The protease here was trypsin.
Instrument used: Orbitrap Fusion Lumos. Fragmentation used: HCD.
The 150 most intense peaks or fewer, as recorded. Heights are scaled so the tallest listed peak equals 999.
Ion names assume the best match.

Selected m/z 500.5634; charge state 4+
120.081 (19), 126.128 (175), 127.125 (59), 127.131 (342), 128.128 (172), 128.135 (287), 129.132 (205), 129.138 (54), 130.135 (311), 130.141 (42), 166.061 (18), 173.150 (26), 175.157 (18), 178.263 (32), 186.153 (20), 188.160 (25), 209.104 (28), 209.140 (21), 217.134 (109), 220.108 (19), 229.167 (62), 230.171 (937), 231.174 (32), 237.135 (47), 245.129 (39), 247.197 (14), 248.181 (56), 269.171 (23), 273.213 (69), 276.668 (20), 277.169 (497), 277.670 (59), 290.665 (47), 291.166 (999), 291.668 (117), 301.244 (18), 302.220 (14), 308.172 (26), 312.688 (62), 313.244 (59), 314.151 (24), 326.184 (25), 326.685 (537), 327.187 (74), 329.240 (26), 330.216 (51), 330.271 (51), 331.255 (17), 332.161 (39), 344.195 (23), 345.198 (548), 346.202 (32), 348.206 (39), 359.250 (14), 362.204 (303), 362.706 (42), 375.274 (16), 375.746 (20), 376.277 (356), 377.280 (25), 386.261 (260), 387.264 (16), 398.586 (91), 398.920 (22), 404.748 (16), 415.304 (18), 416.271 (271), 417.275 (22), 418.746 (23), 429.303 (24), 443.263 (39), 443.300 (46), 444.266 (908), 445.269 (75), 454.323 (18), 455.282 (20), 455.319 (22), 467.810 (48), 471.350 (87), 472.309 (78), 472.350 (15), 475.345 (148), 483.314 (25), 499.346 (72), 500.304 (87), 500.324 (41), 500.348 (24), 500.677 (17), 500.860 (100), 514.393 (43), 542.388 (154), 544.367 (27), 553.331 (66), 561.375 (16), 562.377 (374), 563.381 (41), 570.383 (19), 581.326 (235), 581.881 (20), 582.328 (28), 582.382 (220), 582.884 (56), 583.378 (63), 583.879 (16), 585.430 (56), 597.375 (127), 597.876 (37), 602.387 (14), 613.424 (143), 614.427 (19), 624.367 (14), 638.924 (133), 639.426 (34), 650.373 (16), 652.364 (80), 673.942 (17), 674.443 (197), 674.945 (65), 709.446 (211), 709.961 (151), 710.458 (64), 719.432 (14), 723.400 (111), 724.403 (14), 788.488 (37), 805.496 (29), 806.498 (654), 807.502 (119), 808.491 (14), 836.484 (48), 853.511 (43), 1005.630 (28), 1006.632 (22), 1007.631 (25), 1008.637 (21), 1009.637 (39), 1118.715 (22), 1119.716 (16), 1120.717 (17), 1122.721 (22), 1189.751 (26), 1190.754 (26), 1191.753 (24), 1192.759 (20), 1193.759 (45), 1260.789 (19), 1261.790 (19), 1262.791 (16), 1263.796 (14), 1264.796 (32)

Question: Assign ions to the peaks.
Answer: 120.081 F immonium, 126.128 tag reporter, 127.125 tag reporter, 127.131 tag reporter, 128.128 tag reporter, 128.135 tag reporter, 129.132 tag reporter, 129.138 tag reporter, 130.135 tag reporter, 130.141 tag reporter, 209.104 int. HA, 209.140 int. VH-CO, 217.134 int. PF-CO, 230.171 cleaved tag, 231.174 cleaved tag isotope, 237.135 int. VH, 245.129 int. PF, 291.166 b_3++, 291.668 b_3++ isotope, 308.172 int. VHA, 314.151 int. PFS-H2O, 326.685 b_4++, 327.187 b_4++ isotope, 332.161 int. PFS, 345.198 b_1, 346.202 b_1 isotope, 359.250 y_1-NH3, 362.204 b_5++, 362.706 b_5++ isotope, 376.277 y_1, 377.280 y_1 isotope, 398.586 b_7+++, 398.920 b_7+++ isotope, 416.271 a_2, 417.275 a_2 isotope, 418.746 b_6++, 444.266 b_2, 445.269 b_2 isotope, 455.319 int. K[TMT6plex]P, 471.350 int. LK[TMT6plex], 472.350 int. LK[TMT6plex] isotope, 475.345 y_2, 542.388 int. ALK[TMT6plex], 544.367 y_3-H2O, 553.331 a_3, 562.377 y_3, 563.381 y_3 isotope, 581.326 b_3, 582.328 b_3 isotope, 582.382 y_6++, 582.884 y_6++ isotope, 597.375 b_7++, 597.876 b_7++ isotope, 602.387 int. K[TMT6plex]PF, 613.424 int. AALK[TMT6plex], 614.427 int. AALK[TMT6plex] isotope, 624.367 a_4, 638.924 y_7++, 639.426 y_7++ isotope, 652.364 b_4, 674.443 y_8++, 674.945 y_8++ isotope, 709.446 y_4, 709.961 y_9++, 710.458 y_9++ isotope, 719.432 b_9++, 723.400 b_5, 724.403 b_5 isotope, 788.488 y_5-H2O, 806.498 y_5, 807.502 y_5 isotope, 808.491 a_6, 836.484 b_6

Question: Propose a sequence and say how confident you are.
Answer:
  [TMT6plex]-DVHAALK[TMT6plex]PFSVK[TMT6plex] - firm, 99%